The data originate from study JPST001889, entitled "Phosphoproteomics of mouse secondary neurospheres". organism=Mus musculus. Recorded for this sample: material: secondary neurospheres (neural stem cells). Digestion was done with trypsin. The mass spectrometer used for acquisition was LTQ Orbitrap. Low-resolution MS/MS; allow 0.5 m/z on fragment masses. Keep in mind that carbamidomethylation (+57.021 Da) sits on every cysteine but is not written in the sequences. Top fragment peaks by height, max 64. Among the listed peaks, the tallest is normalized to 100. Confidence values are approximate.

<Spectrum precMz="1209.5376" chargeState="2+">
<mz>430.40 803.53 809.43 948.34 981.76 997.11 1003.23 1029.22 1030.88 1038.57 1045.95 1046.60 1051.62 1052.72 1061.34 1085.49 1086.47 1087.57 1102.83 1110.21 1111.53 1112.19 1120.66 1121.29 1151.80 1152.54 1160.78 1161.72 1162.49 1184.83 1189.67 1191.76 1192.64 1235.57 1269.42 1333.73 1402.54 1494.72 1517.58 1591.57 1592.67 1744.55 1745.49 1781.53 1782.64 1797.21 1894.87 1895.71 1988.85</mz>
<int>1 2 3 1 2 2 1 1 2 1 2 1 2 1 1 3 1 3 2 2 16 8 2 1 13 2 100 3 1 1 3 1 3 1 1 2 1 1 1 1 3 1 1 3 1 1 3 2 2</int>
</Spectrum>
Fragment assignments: 1160.78 parent-H3PO4++ | 1781.53 y15 | 809.43 b8 | 1894.87 y16 | 1087.57 b20-H3PO4++ | 1592.67 y13-NH3 | 1085.49 y9 | 1102.83 y10-H3PO4 | 1045.95 y18++ | 997.11 y18-H3PO4++ | 1051.62 b10 | 803.53 y7 | 1988.85 b17 | 1120.66 b11-H3PO4 | 1086.47 y9 M+1 | 1782.64 y15 M+1 | 430.40 y4 | 1235.57 b12-H3PO4 | 1402.54 b13-H3PO4 | 1052.72 b10 M+1 | 1517.58 b14-H3PO4
Assignment: AKQPVIGDQNS[Phospho]DS[Phospho]DEMLAVLK
Estimated probability: 99%
Alternatives: none
Formula: C95H162N26O41P2S; Mass error: +0.8 ppm; Share of listed intensity explained: 64%; Bond coverage: 8 of 20; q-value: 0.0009; Source protein: Transcriptional regulator ATRX (Atrx, Q61687); Observed mass: 2417.061 Da